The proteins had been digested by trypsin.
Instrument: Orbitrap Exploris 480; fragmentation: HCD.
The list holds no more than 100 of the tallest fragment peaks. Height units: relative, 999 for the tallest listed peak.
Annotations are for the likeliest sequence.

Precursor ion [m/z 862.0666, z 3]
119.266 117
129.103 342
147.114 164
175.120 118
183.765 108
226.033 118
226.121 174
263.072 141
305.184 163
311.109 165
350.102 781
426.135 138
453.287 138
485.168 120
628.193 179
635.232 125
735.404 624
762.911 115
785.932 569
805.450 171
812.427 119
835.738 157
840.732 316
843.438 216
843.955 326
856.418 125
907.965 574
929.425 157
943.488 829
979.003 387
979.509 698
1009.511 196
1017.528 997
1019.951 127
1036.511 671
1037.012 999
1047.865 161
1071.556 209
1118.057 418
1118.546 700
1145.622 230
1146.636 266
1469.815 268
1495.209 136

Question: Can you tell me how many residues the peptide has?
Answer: Number of residues: 24.

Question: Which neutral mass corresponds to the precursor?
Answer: Evaluating 3 × (m/z − 1.00728) gives 2583.178 Da.

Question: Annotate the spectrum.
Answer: y1 +K = 147.114 | y3 +SA = 305.184 | y8 = 805.450 | y10 +PD = 1017.528 | y11 +K = 1145.622 | y14 +PQV = 1469.815 | y14^2 = 735.404 | y15^2 +T = 785.932 | y16^2 +D = 843.438 | y17^2 +E = 907.965 | y18^2 +A = 943.488 | y19^2 +A = 979.003 | y20^2 +D = 1036.511 | y21^2 +Y = 1118.057 | b3 +SDM(ox) = 350.102 | b5 +YD = 628.193 | y1-18 = 129.103 | b6-64 = 635.232 | parent-64^3 = 840.732 | internal PQ = 226.121 | internal DM(ox) = 263.072 | internal M(ox)Y = 311.109 | internal DM(ox)Y = 426.135 | internal PQVK = 453.287 | y19^2 M+1 = 979.509 | y20^2 M+1 = 1037.012

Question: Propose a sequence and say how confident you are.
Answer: SDM(ox)YDAAEDTPQVKPDGTLTQSAK
How sure: 99%

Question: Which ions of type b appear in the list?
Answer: b3 and b5.

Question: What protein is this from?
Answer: Uncharacterized protein (C3Y92_04575, A0A4P6HIC2, Solidesulfovibrio carbinolicus), residues 3 to 26.

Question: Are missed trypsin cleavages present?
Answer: The peptide contains none.

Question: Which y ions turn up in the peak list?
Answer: y1, y3, y8, y10, y11, y14, y15, y16, y17, y18, y19, y20 and y21.